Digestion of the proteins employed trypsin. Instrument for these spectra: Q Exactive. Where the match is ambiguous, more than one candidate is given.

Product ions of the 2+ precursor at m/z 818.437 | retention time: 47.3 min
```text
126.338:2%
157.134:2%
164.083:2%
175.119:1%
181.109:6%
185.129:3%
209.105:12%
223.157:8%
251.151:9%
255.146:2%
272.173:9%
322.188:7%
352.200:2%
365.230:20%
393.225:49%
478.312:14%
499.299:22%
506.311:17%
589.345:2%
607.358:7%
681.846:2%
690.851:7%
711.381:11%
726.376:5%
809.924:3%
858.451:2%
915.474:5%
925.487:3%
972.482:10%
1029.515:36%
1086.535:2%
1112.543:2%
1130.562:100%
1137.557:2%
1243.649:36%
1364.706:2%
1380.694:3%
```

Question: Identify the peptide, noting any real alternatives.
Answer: ALAHITGGGFPDNIPR [0.99]

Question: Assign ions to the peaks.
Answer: 175.119 [y1], 272.173 [y2], 499.299 [y4], 711.381 [y6], 858.451 [y7], 915.474 [y8], 972.482 [y9], 1029.515 [y10], 1130.562 [y11], 1243.649 [y12], 1380.694 [y13], 690.851 [y13 2+], 726.376 [y14 2+], 185.129 [b2], 393.225 [b4], 506.311 [b5], 607.358 [b6], 925.487 [b10], 1364.706 [b14], 255.146 [y2-NH3], 1112.543 [y11-H2O], 681.846 [y13-H2O 2+], 589.345 [b6-H2O], 352.200 [b8-H2O 2+], 157.134 [a2], 365.230 [a4], 478.312 [a5], 809.924 [prec-NH3 2+], 181.109 [int. AH-CO], 209.105 [int. AH], 223.157 [int. HI-CO], 251.151 [int. HI], 322.188 [int. LAH]

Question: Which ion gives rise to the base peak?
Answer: The peak at m/z 1130.562 belongs to y11, i.e. the last 11 residues (TGGGFPDNIPR), charge 1+.

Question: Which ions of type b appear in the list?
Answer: b2, b4, b5, b6, b10 and b14.